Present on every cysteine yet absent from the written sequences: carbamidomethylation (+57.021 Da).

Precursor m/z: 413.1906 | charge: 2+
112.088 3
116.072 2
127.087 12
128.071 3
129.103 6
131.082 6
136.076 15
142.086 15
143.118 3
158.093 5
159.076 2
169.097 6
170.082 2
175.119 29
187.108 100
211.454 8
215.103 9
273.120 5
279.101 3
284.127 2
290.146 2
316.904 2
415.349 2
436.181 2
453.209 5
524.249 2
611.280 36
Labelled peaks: {"y_1 +R": 175.12, "y_2 +D": 290.15, "y_3 +Y": 453.21, "y_4 +A": 524.25, "y_5 +S": 611.28, "b_2 +DV": 215.10, "y_1-NH3": 158.09, "y_2-NH3": 273.12, "y_3-NH3": 436.18, "b_3-H2O": 284.13, "a_2": 187.11, "internal-SA-CO": 131.08, "internal-SA": 159.08, "R-NH3 immonium": 112.09, "Y immonium": 136.08}
Peptide call: DVSAYDR [firm]
Modifications: none
Monoisotopic mass: 824.3664 Da
Precursor mass error: +0.2 ppm
Backbone bonds with an ion: 5 of 6
From protein: Isocitrate lyase (iclA, Q0K9L3)
Protein positions: 401-407
Species: Cupriavidus necator

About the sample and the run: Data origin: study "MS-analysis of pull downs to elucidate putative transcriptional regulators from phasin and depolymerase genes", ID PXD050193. This one is from Cupriavidus necator H16. Promoter pull-down assays with crude protein extracts of a Ralstonia eutropha (Cupriavidus necator) H16-derived PHA copolymer-producing strain were used to find putative transcriptional regulators of the phasin gene phaP1 and the depolymerase genes phaZ3 and phaZ5. Extracts came from the growth phase (24 h, basal PHA) and the PHA-accumulation phase (72 h) on canola oil. Recorded for this sample: strain: Re2058/pCB113 (derived from H16); material: promoter pull-down eluate from crude protein extract; medium: mineral salts medium with canola oil and urea; treatment: promoter DNA pull-down. Digested with trypsin. Analysis was carried out on Q Exactive HF. Where isotope peaks gave a fragment's charge, it was converted to its singly charged m/z.